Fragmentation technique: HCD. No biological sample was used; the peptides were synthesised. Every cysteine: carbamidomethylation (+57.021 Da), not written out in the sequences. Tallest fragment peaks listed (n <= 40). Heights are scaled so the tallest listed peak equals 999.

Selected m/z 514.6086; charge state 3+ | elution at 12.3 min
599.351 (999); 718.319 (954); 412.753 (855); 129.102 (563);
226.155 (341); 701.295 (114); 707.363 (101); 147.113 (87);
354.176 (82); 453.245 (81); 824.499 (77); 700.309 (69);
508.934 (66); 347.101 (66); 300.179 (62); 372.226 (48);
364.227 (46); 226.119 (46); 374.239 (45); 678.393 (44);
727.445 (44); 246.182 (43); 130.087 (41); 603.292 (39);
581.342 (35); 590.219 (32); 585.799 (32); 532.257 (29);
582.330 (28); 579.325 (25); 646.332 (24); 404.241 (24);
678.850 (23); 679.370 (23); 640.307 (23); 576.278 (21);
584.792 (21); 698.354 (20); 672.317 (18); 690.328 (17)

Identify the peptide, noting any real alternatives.
KGSVCADPKPQQVK - 0.99

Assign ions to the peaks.
129.102 is y(1)-H2O | 130.087 is y(1)-NH3 | 147.113 is y(1) | 226.119 is int(PQ) | 226.155 is int(PK) | 246.182 is y(2) | 300.179 is y(5)++ | 347.101 is int(CAD) | 354.176 is int(PQQ) | 364.227 is y(6)++ | 372.226 is b(4) | 374.239 is y(3) | 404.241 is y(7)-NH3++ | 412.753 is y(7)++ | 453.245 is int(PQQV) | 508.934 is parent-NH3+++ | 532.257 is b(5) | 576.278 is b(11)-NH3++ | 579.325 is int(PKPQQ) | 582.330 is y(5)-NH3 | 584.792 is b(11)++ | 585.799 is y(10)++ | 599.351 is y(5) | 603.292 is b(6) | 640.307 is b(12)-NH3++ | 678.393 is int(PKPQQV) | 678.850 is y(12)++ | 690.328 is a(7) | 698.354 is b(13)++ | 700.309 is b(7)-H2O | 701.295 is b(7)-NH3 | 707.363 is y(13)++ | 718.319 is b(7) | 727.445 is y(6) | 824.499 is y(7)

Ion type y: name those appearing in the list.
y1, y2, y3, y5, y6, y7, y10, y12 and y13.

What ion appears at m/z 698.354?
Peak at m/z 698.354, assigned b(13)++: the first 13 residues (KGSVCADPKPQQV), charge 2+.

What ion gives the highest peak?
m/z 599.351 corresponds to y(5), i.e. the last 5 residues (PQQVK), charge 1+.

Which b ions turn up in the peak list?
b4, b5, b6, b7, b11 and b13.